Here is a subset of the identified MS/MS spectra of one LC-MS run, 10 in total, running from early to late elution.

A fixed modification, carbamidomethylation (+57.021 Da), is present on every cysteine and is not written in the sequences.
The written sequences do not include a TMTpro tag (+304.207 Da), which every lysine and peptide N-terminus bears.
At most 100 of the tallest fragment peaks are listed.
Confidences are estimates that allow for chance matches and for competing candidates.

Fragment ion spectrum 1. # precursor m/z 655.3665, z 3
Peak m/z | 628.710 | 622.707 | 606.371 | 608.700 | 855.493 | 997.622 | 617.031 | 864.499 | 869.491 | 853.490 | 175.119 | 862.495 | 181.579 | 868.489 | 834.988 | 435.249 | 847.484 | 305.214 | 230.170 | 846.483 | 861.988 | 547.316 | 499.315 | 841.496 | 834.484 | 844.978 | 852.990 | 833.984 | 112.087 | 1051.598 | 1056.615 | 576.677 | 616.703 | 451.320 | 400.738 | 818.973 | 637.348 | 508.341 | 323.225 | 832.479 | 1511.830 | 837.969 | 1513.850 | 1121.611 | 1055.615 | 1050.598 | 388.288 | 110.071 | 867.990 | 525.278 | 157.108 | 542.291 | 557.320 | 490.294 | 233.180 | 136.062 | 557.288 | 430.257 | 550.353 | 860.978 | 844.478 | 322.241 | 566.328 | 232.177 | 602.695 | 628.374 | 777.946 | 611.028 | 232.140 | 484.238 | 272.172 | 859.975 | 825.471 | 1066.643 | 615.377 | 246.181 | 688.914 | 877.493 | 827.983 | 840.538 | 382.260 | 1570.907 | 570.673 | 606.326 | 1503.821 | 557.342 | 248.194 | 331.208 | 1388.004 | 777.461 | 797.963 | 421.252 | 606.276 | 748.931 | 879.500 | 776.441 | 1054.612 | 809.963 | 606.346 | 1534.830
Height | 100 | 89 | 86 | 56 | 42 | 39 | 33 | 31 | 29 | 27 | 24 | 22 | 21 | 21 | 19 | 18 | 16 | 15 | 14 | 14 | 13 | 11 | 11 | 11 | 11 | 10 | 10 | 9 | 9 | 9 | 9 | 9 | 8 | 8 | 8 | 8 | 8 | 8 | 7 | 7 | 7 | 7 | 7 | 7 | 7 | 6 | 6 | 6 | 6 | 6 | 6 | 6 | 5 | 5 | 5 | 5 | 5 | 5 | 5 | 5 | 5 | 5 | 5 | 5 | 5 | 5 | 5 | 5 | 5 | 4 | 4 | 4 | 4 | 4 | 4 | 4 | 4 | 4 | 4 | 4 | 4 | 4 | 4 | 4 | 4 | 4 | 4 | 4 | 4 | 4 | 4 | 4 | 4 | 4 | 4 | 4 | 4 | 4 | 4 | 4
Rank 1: GQGPRS[Phospho]PHKVGR
How sure: confident, 99%
Alternative assignments: none in contention
Modified residues: phosphorylation on S6 | Precursor mass error: +0.7 ppm | From protein: Nucleolar protein 9 (NOP9, Q86U38)
Ions assigned: parent-H3PO4^3+ 622.71; y6 997.62; b6-H3PO4 869.49; y1 175.12; b6-H3PO4^2+ 435.25; whole tag 305.21; b3 547.32; y6^2+ 499.32; imm R-NH3 112.09; b5^2+ 400.74; imm H 110.07; y1-H2O 157.11; b2 490.29; y2 232.14; b6^2+ 484.24; y7-H3PO4 1066.64; y10-H3PO4^2+ 688.91; y4^2+ 382.26; y3 331.21

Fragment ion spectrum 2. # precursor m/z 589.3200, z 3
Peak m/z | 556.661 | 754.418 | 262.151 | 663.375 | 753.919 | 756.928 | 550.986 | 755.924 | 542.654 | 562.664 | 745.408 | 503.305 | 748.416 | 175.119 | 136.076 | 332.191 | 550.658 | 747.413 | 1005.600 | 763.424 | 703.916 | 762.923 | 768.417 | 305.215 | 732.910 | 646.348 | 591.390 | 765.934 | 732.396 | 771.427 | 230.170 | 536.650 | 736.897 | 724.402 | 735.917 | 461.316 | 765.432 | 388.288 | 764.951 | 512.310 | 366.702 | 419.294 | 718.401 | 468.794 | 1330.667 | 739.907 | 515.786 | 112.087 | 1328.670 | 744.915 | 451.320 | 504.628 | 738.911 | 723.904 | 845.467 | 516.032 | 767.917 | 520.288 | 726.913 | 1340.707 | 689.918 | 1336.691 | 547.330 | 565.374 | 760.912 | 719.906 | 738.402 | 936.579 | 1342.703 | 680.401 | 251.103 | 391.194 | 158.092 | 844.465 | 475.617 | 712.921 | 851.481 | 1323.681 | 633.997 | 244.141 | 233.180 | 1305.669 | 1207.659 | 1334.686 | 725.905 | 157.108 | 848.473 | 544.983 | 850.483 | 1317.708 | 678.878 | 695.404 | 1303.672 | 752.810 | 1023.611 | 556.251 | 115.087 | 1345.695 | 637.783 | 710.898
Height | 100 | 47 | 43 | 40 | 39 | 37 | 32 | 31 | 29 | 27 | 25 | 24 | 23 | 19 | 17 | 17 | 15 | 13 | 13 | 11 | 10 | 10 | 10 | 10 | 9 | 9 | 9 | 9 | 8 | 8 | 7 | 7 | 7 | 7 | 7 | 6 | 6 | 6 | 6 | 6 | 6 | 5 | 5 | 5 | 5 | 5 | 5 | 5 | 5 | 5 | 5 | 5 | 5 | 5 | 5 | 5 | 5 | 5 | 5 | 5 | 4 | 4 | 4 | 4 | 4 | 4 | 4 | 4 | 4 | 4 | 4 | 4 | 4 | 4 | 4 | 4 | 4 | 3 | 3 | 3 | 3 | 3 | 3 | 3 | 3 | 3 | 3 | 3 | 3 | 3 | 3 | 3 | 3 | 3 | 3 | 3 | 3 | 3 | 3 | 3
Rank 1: RSDS[Phospho]LKESR
How sure: confident, 99%
Alternative assignments: none in contention
Modified residues: phosphorylation on S4 | Precursor mass error: +0.1 ppm | From protein: Serine/arginine-rich splicing factor 12 (SRSF12, Q8WXF0)
Ions assigned: parent-H3PO4^3+ 556.66; y2 262.15; b3 663.38; y6-H3PO4^2+ 503.31; y1 175.12; b3^2+ 332.19; y6-H3PO4 1005.60; b7-H3PO4^2+ 703.92; whole tag 305.22; b3-NH3 646.35; b4-H3PO4 732.40; b1 461.32; b4-H3PO4^2+ 366.70; y5^2+ 468.79; imm R-NH3 112.09; y5 936.58; y3 391.19; y1-NH3 158.09; y2-H2O 244.14; y8-H3PO4 1207.66; y1-H2O 157.11

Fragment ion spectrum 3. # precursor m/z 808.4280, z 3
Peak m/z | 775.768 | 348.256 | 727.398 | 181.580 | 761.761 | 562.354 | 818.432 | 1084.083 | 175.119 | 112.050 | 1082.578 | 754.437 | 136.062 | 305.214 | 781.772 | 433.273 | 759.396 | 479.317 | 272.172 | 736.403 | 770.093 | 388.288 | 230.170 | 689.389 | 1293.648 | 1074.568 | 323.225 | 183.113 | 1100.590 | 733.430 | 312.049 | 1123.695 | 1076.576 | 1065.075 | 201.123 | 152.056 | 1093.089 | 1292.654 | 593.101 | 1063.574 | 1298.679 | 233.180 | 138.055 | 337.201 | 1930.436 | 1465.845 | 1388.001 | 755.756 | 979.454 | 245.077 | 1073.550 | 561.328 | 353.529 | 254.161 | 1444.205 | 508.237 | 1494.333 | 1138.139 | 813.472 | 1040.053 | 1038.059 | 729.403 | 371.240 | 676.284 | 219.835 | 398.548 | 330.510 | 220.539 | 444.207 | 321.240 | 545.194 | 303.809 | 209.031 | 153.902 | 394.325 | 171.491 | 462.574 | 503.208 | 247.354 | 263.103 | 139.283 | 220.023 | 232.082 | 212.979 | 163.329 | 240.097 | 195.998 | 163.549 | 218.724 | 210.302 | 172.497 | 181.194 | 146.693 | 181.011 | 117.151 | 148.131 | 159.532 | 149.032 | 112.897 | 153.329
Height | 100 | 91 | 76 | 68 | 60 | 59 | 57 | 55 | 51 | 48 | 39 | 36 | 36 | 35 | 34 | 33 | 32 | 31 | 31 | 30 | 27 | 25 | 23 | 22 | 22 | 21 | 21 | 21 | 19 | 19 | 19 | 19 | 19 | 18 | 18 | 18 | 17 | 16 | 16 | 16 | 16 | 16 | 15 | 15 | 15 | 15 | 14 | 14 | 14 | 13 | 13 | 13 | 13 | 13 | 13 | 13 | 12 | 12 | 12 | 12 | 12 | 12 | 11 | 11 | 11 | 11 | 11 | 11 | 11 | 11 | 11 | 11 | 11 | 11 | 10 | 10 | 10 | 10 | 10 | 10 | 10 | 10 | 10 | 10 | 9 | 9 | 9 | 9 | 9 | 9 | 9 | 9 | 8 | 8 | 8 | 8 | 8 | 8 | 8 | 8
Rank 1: QQQEPTGEPS[Phospho]PKRPR
How sure: confident, 99%
Alternative assignments: none in contention
Modified residues: phosphorylation on S10 | Precursor mass error: +0.3 ppm | From protein: High mobility group protein HMGI-C (HMGA2, P52926)
Ions assigned: parent-H3PO4^3+ 775.77; y7-H3PO4^2+ 562.35; b4 818.43; y1 175.12; y11-H3PO4^2+ 754.44; whole tag 305.21; b1 433.27; y5^2+ 479.32; y2 272.17; b3 689.39; y7-H3PO4 1123.70; b7 1073.55; b2 561.33; y2-H2O 254.16

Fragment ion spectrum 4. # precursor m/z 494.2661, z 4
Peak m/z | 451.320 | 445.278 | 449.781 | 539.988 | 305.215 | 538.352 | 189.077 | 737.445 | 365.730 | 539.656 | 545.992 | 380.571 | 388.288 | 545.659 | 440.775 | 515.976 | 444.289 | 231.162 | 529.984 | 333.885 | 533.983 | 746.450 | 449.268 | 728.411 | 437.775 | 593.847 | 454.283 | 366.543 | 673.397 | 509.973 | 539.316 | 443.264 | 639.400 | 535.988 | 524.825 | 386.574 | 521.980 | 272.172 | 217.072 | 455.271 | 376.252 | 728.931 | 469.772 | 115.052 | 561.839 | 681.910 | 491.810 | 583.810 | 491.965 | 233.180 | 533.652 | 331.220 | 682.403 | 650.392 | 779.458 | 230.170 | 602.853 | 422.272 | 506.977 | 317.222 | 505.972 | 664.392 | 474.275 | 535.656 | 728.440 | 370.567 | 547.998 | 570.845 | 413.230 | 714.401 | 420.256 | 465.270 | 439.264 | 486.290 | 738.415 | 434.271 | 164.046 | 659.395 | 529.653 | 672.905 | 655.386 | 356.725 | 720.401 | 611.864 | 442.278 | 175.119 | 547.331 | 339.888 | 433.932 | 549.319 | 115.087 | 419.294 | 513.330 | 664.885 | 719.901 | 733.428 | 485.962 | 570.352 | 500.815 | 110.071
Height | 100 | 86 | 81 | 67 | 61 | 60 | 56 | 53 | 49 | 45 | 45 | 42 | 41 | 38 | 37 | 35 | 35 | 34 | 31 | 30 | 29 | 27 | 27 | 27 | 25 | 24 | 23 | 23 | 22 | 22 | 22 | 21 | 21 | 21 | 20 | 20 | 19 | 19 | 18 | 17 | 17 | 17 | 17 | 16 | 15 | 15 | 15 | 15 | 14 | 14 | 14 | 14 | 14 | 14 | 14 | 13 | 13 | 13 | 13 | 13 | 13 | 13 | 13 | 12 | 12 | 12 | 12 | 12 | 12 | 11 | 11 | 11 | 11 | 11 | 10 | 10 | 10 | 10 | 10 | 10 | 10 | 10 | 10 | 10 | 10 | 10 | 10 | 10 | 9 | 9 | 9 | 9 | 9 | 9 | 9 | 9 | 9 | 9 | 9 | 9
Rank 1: RLSS[Phospho]LRAS[Phospho]TSK
How sure: probable, 90%
Alternative assignments: none in contention
Modified residues: phosphorylation on S4 and phosphorylation on S8 | Precursor mass error: -0.2 ppm | From protein: Small ribosomal subunit protein eS6 (RPS6, P62753)
Ions assigned: y1 451.32; whole tag 305.22; y2 538.35; b4-H3PO4^2+ 365.73; b1^2+ 231.16; b6^3+ 366.54; y3 639.40; y7-H3PO4^2+ 524.83; parent-H3PO4^4+ 469.77; b3^2+ 331.22; y5-H3PO4 779.46; b5-H3PO4^2+ 422.27

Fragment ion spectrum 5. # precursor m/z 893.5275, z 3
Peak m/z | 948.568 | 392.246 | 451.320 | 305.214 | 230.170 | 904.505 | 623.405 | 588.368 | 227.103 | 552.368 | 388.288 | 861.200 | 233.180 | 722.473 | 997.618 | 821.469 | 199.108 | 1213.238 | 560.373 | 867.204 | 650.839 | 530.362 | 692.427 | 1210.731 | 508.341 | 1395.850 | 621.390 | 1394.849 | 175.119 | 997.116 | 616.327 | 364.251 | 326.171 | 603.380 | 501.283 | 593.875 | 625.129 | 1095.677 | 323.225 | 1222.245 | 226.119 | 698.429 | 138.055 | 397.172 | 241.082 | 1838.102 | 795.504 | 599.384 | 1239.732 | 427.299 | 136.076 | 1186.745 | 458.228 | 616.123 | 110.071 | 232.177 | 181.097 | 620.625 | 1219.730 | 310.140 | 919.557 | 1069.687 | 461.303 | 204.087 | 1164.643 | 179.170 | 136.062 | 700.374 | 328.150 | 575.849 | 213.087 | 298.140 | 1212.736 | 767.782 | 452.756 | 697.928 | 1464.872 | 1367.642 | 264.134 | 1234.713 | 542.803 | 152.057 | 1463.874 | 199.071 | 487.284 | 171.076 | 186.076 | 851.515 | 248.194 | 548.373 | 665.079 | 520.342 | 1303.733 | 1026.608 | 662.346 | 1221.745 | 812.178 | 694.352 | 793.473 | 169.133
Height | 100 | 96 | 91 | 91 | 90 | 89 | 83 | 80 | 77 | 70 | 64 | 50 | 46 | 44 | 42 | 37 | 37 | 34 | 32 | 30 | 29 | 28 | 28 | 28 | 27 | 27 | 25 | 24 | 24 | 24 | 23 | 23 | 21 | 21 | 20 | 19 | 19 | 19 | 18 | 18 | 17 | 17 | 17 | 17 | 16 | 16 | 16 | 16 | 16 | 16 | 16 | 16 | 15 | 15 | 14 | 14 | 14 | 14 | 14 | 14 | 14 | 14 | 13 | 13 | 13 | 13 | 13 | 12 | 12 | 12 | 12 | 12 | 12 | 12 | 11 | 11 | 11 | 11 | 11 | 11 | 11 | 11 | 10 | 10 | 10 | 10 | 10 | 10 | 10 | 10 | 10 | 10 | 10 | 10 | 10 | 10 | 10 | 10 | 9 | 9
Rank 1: SPVPKS[Phospho]PVEEKGK
How sure: confident, 99%
Alternative assignments: none in contention
Modified residues: phosphorylation on S6 | Precursor mass error: +1.7 ppm | From protein: Neurofilament medium polypeptide (NEFM, P07197)
Ions assigned: b1 392.25; y1 451.32; whole tag 305.21; b3 588.37; y10-H3PO4^2+ isotope 997.62; a3 560.37; y2 508.34; y7 isotope 1395.85; y7 1394.85; y10-H3PO4^2+ 997.12; a1 364.25; b6-H3PO4^2+ 593.88; y7^2+ isotope 698.43; b6-H3PO4 1186.75; y4 1069.69; a2 461.30; y7^2+ 697.93; y8-H3PO4 isotope 1464.87; y8-H3PO4 1463.87

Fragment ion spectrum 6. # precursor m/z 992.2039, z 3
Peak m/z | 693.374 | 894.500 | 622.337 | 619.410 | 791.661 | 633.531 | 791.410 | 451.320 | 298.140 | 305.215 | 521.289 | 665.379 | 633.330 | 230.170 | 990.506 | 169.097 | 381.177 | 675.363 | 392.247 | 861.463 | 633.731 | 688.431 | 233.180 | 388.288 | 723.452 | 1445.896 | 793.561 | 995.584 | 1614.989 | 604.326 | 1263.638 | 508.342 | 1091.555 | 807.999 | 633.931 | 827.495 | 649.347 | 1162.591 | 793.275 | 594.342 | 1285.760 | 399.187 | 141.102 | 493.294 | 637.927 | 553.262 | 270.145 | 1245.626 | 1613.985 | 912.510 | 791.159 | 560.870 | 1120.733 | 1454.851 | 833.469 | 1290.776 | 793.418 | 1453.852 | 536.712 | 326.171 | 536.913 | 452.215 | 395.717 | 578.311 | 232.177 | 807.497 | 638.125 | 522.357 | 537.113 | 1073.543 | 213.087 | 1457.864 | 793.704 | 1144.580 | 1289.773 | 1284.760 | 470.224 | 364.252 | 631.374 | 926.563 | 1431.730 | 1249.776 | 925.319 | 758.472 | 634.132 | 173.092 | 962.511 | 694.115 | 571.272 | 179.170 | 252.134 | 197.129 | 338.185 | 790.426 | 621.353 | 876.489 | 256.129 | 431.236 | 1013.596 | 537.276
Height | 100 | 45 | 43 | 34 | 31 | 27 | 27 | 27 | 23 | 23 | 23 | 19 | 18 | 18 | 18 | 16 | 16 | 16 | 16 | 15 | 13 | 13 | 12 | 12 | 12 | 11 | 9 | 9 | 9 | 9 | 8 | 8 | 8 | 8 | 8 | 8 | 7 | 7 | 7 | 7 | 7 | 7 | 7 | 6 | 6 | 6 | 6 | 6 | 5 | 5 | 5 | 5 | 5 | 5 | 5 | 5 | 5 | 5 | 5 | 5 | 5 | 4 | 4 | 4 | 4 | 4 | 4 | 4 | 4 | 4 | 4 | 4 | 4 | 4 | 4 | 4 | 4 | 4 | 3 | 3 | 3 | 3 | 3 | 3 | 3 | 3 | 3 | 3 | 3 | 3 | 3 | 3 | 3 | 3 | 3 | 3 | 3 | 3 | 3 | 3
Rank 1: SETAPAETATPAPVEKS[Phospho]PAK
How sure: confident, 99%
Alternative assignments: none in contention
Modified residues: phosphorylation on S17 | Precursor mass error: +0.6 ppm | From protein: Histone H1.5 (H1-5, P16401)
Ions assigned: b4 693.37; b3 622.34; y3 619.41; y1 451.32; internal-PAE 298.14; whole tag 305.22; b2 521.29; y6-H2O^2+ 665.38; b7 990.51; internal-AP 169.10; b4-H2O 675.36; b1 392.25; b6 861.46; y4-H3PO4 688.43; y8-H3PO4^2+ 723.45; y8-H3PO4 1445.90; y10-H3PO4 isotope 1614.99; b3-H2O 604.33; b10 1263.64; b8 1091.56; y10-H3PO4^2+ isotope 808.00; b9 1162.59; a3 594.34; internal-ETAP 399.19; internal-AP-CO 141.10; a2 493.29; internal-TAP 270.15; b10-H2O 1245.63; y10-H3PO4 1613.99; y5-H3PO4^2+ 560.87; y5-H3PO4 1120.73; a6 833.47; internal-PVE 326.17; y10-H3PO4^2+ 807.50; y2 522.36; b8-H2O 1073.54; b9-H2O 1144.58; internal-PAETA 470.22; a1 364.25; internal-PAPVEK 926.56; b12 1431.73; y6-H3PO4 1249.78; internal-PVEK 758.47; internal-TA 173.09; a7 962.51; internal-PAETAT 571.27; internal-TAP-H2O 252.13; internal-PV 197.13; b5 790.43

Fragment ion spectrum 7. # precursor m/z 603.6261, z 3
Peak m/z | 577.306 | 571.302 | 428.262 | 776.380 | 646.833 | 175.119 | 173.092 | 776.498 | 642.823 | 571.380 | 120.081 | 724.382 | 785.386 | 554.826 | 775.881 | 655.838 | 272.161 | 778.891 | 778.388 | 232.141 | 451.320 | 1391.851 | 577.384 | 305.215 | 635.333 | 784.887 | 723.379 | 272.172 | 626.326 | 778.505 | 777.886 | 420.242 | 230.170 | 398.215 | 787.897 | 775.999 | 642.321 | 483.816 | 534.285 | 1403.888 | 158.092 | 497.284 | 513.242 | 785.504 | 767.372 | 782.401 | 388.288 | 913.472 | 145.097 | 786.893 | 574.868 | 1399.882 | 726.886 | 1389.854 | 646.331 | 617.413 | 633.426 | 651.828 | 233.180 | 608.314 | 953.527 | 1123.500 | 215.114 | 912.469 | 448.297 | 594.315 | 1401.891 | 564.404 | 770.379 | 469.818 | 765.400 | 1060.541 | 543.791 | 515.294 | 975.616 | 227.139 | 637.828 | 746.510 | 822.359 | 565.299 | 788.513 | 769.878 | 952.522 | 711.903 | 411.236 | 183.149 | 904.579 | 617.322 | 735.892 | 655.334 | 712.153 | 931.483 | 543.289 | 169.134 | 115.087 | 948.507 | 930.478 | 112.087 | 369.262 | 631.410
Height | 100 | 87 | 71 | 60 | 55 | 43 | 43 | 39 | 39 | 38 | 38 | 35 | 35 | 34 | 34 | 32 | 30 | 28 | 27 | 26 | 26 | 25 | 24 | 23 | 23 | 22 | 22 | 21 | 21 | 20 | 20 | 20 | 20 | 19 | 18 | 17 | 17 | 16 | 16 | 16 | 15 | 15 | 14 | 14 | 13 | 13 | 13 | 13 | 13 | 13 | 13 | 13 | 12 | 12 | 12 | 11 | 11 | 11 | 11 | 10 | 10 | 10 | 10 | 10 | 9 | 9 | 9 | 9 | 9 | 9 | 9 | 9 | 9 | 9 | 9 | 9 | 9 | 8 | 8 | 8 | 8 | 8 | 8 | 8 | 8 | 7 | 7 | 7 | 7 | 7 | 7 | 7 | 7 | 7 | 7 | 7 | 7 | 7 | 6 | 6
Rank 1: DNTFFRES[Phospho]PVGR
How sure: confident, 99%
Alternative assignments: none in contention
Modified residues: phosphorylation on S8 | Precursor mass error: -0.8 ppm | From protein: Periphilin-1 (PPHLN1, Q8NEY8)
Ions assigned: y4 428.26; y1 175.12; imm F 120.08; y2 232.14; whole tag 305.22; b3 635.33; y6-H3PO4 626.33; b1 420.24; b8-H3PO4^2+ 642.32; b2 534.29; y1-NH3 158.09; y5-H3PO4 497.28; b4 782.40; y11-H3PO4^2+ 646.33; y2-NH3 215.11; b6^2+ isotope 543.79; y4-NH3 411.24; b3-H2O 617.32; b6^2+ 543.29; imm R-NH3 112.09

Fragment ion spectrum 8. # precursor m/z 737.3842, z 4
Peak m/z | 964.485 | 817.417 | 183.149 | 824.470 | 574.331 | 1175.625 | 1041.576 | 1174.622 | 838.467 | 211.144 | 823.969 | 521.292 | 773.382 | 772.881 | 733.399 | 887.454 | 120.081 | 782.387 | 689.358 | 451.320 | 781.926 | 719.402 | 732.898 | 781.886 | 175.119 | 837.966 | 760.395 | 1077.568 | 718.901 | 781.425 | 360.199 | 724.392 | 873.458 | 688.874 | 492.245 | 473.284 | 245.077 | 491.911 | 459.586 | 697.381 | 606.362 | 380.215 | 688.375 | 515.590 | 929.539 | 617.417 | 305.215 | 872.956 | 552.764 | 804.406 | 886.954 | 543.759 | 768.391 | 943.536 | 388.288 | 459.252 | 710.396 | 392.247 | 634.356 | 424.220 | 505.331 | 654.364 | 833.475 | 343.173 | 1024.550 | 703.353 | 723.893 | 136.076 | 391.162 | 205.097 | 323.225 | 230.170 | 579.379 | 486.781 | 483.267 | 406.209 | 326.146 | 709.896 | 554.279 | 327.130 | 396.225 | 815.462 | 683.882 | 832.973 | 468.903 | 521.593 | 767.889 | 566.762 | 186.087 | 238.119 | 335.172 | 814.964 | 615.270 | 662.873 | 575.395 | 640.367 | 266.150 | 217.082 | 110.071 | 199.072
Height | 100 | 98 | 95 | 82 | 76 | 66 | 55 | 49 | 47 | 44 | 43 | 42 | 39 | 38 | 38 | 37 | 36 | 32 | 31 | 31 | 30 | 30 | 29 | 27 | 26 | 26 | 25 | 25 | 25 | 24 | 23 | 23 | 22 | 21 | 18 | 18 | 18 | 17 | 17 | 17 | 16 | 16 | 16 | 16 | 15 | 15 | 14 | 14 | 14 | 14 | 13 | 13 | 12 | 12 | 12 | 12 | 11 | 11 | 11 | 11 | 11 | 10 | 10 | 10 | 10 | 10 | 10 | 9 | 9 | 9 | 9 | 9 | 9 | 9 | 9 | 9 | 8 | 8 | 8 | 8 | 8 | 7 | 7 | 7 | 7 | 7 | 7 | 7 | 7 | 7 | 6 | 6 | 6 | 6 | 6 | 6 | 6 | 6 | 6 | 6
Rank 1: RREPES[Phospho]PPASAPIPLFGADTIGQR
How sure: probable, 95%
Alternative assignments: none in contention
Modified residues: phosphorylation on S6 | Precursor mass error: -0.3 ppm | From protein: Tetratricopeptide repeat protein 28 (TTC28, Q96AY4)
Ions assigned: y9 964.49; y8 817.42; internal-PI-CO 183.15; y5 574.33; y11 isotope 1175.63; b6-H3PO4 1041.58; y11 1174.62; b13-H3PO4^2+ isotope 838.47; internal-PI 211.14; b6-H3PO4^2+ 521.29; b11-H2O^2+ isotope 773.38; b11-H2O^2+ 772.88; b11-H3PO4^2+ isotope 733.40; imm F 120.08; b11^2+ isotope 782.39; y6 689.36; b12-H3PO4^2+ isotope 781.93; y14-H2O^2+ 719.40; b11-H3PO4^2+ 732.90; b11^2+ 781.89; y1 175.12; b13-H3PO4^2+ 837.97; y7 760.40; y10 1077.57; b12-H3PO4^2+ 781.43; y3 360.20; y4 473.28; b10-H3PO4^2+ 697.38; b2 617.42; whole tag 305.22; b13^2+ 886.95; internal-PPASA 424.22; y3-NH3 343.17; internal-FGAD 391.16; internal-FG 205.10; b5^2+ 486.78; y13-H2O^2+ 683.88; b9^3+ 468.90; b11^3+ 521.59; internal-GQ 186.09; internal-PPA 266.15; internal-DT 217.08; internal-DT-H2O 199.07

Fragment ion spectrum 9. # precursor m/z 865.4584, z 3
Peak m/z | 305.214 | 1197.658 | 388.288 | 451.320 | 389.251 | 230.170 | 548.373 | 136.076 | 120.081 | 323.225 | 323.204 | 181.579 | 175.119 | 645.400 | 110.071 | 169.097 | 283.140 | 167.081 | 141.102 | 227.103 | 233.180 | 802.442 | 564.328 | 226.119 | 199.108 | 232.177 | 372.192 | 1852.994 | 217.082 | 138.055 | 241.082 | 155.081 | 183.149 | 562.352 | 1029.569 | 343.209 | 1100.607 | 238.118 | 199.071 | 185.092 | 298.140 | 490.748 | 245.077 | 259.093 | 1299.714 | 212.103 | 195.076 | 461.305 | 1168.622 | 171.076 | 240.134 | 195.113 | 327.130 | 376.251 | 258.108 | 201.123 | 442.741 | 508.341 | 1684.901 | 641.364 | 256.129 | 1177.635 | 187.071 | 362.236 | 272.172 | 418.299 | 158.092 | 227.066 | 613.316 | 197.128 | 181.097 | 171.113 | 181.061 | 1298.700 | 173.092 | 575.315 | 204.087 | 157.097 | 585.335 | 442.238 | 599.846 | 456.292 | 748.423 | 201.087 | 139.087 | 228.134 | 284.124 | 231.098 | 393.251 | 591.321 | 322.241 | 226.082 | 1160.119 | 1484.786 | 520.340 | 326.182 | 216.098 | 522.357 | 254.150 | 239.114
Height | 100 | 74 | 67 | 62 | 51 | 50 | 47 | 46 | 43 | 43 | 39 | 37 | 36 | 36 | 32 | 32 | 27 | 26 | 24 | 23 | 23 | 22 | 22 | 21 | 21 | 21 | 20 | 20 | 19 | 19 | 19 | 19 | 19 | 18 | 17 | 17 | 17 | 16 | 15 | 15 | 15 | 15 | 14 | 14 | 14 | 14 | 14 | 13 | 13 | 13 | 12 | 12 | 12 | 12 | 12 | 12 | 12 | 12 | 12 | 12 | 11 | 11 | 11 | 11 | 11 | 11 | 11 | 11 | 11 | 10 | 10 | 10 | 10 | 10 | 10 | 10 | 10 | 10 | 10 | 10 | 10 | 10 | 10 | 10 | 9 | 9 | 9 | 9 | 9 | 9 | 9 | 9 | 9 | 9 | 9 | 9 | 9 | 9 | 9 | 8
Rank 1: TRT[Phospho]PASINATPANINLADLTR
How sure: confident, 98%
Alternative assignments: none in contention
Modified residues: phosphorylation on T3 | Precursor mass error: -0.6 ppm | From protein: Transcription elongation factor SPT6 (SUPT6H, Q7KZ85)
Ions assigned: whole tag 305.21; y11 1197.66; y3 389.25; b3-H3PO4^2+ 323.20; y1 175.12; b3-H3PO4 645.40; internal-PAN 283.14; y7 802.44; b8-H3PO4^2+ 564.33; b3^2+ 372.19; y9 1029.57; y10 1100.61; internal-PAS-H2O 238.12; b6-H2O^2+ 490.75; y12 isotope 1299.71; internal-PAS 256.13; y1-NH3 158.09; b8^2+ 613.32; y12 1298.70; y5 575.32; b9-H3PO4^2+ 599.85

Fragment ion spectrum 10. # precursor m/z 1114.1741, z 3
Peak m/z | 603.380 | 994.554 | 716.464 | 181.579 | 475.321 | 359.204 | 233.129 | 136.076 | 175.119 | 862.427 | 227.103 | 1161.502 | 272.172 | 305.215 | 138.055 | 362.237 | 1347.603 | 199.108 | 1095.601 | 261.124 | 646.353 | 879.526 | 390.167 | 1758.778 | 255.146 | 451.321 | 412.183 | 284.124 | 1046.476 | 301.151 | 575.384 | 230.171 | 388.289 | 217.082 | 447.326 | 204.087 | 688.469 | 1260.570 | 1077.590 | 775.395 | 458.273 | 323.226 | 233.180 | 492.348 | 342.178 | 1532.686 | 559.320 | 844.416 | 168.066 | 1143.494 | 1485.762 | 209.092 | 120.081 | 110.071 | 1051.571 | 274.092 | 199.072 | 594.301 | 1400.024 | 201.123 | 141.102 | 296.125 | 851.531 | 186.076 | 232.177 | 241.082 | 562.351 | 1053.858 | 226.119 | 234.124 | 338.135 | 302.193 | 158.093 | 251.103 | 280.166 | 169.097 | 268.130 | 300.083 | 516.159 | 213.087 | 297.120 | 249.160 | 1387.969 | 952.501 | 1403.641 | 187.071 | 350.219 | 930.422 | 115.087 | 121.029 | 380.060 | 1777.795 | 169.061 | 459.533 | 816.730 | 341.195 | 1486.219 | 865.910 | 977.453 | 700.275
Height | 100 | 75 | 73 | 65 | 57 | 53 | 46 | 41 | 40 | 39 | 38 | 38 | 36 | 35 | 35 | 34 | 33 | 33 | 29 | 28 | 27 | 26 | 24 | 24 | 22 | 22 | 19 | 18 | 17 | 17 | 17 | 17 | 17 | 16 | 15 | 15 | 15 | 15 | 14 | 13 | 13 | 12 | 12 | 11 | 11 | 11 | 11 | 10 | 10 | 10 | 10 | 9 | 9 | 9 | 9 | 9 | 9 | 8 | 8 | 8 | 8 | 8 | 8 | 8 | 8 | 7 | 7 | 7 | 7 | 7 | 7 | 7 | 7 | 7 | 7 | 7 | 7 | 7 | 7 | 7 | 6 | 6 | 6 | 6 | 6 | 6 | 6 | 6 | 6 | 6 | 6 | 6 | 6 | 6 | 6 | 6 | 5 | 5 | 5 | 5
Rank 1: GIQLYDTPYEPEGQSVDS[Phospho]DSESTVSPR
How sure: confident, 98%
Alternative assignments: none in contention
Modified residues: phosphorylation on S18 | Precursor mass error: +0.4 ppm | From protein: SH2 domain-containing adapter protein B (SHB, Q15464)
Ions assigned: b3 603.38; b6 994.55; b4 716.46; b2 475.32; y3 359.20; internal-PY-CO 233.13; imm Y 136.08; y1 175.12; y8 862.43; internal-EP 227.10; y11-H3PO4 1161.50; y2 272.17; whole tag 305.22; b1 362.24; y13-H3PO4 1347.60; internal-TP 199.11; b7 1095.60; internal-PY 261.12; y6 646.35; b5 879.53; internal-PYE 390.17; y17-H3PO4 1758.78; y2-NH3 255.15; internal-PEGQ 412.18; internal-PEG 284.12; y10-H3PO4 1046.48; a3 575.38; internal-DT 217.08; a2 447.33; a4 688.47; y12-H3PO4 1260.57; b7-H2O 1077.59; y7 775.40; y4 458.27; y3-NH3 342.18; y15-H3PO4 1532.69; y5 559.32; y8-H2O 844.42; internal-EP-H2O 209.09; internal-DT-H2O 199.07; internal-TV 201.12; a5 851.53; y1-NH3 158.09; y5^2+ 280.17; internal-EG 187.07; internal-EG-H2O 169.06; y3-H2O 341.20; y9 977.45

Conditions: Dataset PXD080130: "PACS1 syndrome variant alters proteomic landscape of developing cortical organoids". Sample organism: Homo sapiens. Recorded for this sample: material: cortical organoids. Cleaved with trypsin. Instrument = Orbitrap Fusion Lumos; fragmentation = HCD.